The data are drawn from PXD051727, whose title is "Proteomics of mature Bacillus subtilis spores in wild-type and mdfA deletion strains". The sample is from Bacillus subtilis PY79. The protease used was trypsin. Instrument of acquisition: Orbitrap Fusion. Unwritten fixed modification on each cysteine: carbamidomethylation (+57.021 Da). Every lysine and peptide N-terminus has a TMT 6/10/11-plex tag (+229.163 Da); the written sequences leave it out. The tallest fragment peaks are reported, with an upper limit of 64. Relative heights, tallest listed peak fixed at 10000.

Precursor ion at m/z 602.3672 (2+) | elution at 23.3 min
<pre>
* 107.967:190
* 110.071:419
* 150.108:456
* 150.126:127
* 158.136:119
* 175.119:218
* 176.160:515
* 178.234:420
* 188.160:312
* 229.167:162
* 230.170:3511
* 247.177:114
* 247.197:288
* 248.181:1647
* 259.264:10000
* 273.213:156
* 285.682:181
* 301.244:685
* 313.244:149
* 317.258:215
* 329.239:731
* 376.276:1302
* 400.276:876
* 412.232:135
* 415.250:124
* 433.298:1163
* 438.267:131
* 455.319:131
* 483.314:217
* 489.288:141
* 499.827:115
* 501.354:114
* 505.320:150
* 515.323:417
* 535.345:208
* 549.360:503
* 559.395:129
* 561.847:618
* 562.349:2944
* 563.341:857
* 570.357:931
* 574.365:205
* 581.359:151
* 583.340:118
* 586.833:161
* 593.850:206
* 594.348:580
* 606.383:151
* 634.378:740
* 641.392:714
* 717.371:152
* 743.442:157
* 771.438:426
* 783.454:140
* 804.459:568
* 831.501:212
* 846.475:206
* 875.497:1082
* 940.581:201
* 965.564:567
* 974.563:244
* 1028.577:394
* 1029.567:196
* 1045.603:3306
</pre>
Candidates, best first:
* VAYAHGK, confident
PTMs: only the fixed ones
Calculated mass: 1202.7177 Da
Precursor mass error: +1.8 ppm
Share of listed intensity explained: 34%
Bond coverage: 6 of 6
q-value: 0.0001
From protein: Transcription-repair-coupling factor (mfd, P37474)
Residues: 861-867
Protein's organism: Bacillus subtilis
Interpreted peaks: 110.071 imm(H); 230.170 whole tag; 301.244 a1; 329.239 b1; 376.276 y1; 400.276 b2; 433.298 y2; 535.345 a3; 563.341 b3; 570.357 y3; 593.850 precursor-NH3^2; 606.383 a4; 634.378 b4; 641.392 y4; 743.442 a5; 771.438 b5; 804.459 y5; 875.497 y6